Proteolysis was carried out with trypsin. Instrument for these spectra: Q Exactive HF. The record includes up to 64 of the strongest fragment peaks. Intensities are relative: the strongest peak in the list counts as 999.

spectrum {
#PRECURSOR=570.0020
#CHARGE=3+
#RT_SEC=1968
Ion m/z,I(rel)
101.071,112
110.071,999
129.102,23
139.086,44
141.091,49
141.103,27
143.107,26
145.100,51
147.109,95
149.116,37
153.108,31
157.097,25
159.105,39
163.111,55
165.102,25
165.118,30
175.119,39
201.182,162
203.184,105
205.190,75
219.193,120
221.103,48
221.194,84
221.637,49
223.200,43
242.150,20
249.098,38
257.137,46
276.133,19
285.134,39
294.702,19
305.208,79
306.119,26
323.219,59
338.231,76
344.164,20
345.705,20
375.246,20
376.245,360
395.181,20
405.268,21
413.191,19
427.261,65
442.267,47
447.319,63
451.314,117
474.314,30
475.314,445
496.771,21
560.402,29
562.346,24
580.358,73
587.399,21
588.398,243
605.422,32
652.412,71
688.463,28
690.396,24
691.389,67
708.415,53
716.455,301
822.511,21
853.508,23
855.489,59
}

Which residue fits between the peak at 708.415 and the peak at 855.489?
Here the gap is 147.074, a match for phenylalanine (F) with its residue mass of 147.068.

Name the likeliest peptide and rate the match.
  (+304.21)-AVIQHFQEK(+304.21) (confident, 99%)

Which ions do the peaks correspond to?
101.071 Imm-Q; 110.071 Imm-H; 242.150 internal IQ; 257.137 internal HF-CO; 276.133 internal FQ; 285.134 internal HF; 305.208 cleaved tag; 345.705 y3-H2O^2; 376.245 b1; 413.191 internal QHF; 427.261 b5^2; 447.319 a2; 451.314 y1; 475.314 b2; 496.771 y5^2; 560.402 a3; 562.346 y2-H2O; 580.358 y2; 588.398 b3; 688.463 a4; 690.396 y3-H2O; 691.389 y3-NH3; 708.415 y3; 716.455 b4; 853.508 b5; 855.489 y4

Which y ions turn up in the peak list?
y1, y2, y3, y4 and y5.